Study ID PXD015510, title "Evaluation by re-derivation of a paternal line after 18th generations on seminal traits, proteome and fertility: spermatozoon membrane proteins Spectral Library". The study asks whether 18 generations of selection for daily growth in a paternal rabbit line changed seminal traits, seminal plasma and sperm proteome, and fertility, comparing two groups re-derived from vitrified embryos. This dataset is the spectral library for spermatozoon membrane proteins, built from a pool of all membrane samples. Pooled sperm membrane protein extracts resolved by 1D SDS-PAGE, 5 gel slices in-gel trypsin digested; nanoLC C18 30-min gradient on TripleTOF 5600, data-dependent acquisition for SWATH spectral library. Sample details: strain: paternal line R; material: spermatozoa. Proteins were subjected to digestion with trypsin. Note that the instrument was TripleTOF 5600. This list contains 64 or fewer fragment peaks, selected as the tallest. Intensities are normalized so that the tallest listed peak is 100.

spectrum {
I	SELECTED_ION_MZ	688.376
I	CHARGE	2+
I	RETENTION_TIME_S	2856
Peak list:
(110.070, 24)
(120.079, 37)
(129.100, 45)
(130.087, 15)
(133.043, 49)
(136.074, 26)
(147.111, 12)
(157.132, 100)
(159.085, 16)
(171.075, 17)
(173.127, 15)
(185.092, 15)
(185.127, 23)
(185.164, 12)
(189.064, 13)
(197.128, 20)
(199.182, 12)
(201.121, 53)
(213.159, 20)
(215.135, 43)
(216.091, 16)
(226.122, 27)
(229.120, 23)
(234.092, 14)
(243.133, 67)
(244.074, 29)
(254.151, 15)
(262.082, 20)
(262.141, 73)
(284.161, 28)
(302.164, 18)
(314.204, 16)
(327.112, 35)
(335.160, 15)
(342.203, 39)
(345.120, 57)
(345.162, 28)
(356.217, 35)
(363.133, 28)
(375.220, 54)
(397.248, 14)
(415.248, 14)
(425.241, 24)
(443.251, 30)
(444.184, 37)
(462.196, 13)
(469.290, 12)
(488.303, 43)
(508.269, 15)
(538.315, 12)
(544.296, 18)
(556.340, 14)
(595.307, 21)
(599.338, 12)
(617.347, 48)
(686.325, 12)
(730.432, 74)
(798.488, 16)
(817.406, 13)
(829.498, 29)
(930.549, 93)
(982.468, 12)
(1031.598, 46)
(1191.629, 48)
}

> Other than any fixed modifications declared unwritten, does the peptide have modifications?
Yes, record carbamidomethylation on C3.

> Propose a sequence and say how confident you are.
AIC[+57.0215]TTVLELLDK (prob. 99%)

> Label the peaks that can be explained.
157.13 → a2
930.55 → y8
730.43 → y6
262.14 → y2
345.12 → int C[+57.0215]TT-H2O
375.22 → y3
133.04 → Imm-C(cam)
1191.63 → y10
617.35 → y5
1031.60 → y9
129.10 → y1-H2O
488.30 → y4
342.20 → int VLE
356.22 → int LEL
829.50 → y7
363.13 → int C[+57.0215]TT
345.16 → b3
185.13 → b2
314.20 → int TVL
130.09 → y1-NH3
415.25 → y7++
462.20 → int C[+57.0215]TTV
599.34 → y5-H2O
147.11 → y1

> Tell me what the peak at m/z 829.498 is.
m/z 829.498 is due to y7, that is, the last 7 residues (VLELLDK), charge 1+.